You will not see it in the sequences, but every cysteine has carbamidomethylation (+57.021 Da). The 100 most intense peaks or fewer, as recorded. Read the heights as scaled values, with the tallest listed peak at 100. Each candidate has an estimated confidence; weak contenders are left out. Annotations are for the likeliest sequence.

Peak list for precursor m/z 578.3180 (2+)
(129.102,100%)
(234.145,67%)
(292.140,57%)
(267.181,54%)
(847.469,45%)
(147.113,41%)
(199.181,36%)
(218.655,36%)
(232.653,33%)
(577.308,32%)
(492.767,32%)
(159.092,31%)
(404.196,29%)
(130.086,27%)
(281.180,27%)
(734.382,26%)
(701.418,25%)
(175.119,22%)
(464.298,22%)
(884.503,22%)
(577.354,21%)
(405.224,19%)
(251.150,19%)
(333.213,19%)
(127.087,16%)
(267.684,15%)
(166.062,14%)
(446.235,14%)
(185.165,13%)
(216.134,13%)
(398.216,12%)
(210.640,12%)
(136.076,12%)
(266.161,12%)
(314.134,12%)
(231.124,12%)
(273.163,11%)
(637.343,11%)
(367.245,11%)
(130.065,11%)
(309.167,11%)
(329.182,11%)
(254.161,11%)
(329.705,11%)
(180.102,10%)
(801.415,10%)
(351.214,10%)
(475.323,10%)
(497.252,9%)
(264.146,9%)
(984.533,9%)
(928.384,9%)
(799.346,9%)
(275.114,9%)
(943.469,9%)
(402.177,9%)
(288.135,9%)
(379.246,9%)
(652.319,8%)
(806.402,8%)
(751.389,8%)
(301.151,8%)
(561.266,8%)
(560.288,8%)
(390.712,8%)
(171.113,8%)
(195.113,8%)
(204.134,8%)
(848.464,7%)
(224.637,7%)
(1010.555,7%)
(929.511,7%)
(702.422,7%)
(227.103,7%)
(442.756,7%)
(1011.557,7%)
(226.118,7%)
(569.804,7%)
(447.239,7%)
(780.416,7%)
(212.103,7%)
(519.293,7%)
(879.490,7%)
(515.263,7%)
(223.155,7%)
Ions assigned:
147.113 y1
234.145 y2
333.213 y3
519.293 y4
734.382 y6
847.469 y7
984.533 y8
492.767 y8^2
309.167 b2
637.343 b5
129.102 y1-18
130.086 y1-17
216.134 y2-18
292.140 b2-17
405.224 b3-17
806.402 b6-17
569.804 prec-17^2
329.182 int INT
402.177 int NTW
515.263 int INTW
159.092 imm W
Proposed sequence: [+43.0058]-KHINTWVSK
Match probability: 99%
Modifications: carbamylation on the N-terminus; Molecular formula: C52H82N16O14; Precursor error: +1.6 ppm; Explained intensity: 39%; Bonds covered: 7 of 8; Source protein: Serpin B9 (SERPINB9, P50453)

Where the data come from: In terms of species, the sample is from Homo sapiens. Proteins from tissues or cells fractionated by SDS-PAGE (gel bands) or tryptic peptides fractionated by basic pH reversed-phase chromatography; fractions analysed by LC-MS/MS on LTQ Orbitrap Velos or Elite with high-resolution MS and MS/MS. Conditions of this sample: clinical group: histologically normal; time: fetal; material: ovary; extract: basic reversed-phase peptide fractionation; method: basic reversed-phase fractionation, LTQ Orbitrap Elite; fraction: 08. Protein cleavage by trypsin. Method used for fragmentation: HCD.